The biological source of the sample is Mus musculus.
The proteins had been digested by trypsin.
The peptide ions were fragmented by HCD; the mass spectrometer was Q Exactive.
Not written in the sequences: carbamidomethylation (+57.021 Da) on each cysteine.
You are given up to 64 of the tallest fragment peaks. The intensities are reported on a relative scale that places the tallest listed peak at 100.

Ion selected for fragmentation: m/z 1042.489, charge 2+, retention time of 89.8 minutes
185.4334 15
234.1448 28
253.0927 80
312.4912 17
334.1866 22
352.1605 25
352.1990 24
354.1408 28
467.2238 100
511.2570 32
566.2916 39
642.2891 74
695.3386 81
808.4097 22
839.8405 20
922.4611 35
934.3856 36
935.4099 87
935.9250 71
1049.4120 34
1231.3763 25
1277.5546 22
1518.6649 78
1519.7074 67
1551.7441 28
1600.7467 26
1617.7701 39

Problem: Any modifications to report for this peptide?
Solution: No, there is none to report.

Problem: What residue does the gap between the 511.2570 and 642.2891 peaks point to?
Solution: A difference of 131.0321 is observed; it matches methionine (M), residue mass 131.0405.

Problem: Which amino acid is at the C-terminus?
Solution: It is lysine (K).

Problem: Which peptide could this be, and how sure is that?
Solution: LTHDVELNLDYEMYNSK
Assignment confidence: 99%
Competing matches: none found

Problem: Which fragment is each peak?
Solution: 234.1448: y2, 511.2570: y4, 642.2891: y5, 934.3856: y7, 1049.4120: y8, 1518.6649: y12, 1617.7701: y13, 935.4099: y15(2+), 352.1990: b3, 467.2238: b4, 566.2916: b5, 695.3386: b6, 808.4097: b7, 922.4611: b8, 1600.7467: y13-NH3, 334.1866: b3-H2O, 253.0927: int(HD), 352.1605: int(HDV), 354.1408: int(THD)

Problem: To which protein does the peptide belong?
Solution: Transferrin receptor protein 1 (Tfrc, Q62351), residues 604 to 620.

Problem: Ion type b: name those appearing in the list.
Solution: b3, b4, b5, b6, b7 and b8.

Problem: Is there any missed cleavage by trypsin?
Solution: It has none.

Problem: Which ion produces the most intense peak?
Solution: That peak, m/z 467.2238, is b4: the first 4 residues (LTHD), charge 1+.